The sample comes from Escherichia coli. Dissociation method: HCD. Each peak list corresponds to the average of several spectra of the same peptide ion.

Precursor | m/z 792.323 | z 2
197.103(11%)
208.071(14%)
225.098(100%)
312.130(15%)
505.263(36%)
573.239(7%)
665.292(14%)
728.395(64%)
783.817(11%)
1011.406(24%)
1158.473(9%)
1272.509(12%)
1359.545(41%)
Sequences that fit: {"SHSNFGSSDC(cam)PSSSK": 0.90}
Intensity explained: 78%
Organism: Escherichia coli
Fragment ions: {"b2+": 225.098, "y13+": 1359.545, "y5+": 505.263, "y10+": 1011.406, "b3+": 312.130, "y6+": 665.292, "y12+": 1272.509, "p-NH3++": 783.817, "a2+": 197.103, "y11+": 1158.473, "b5+": 573.239}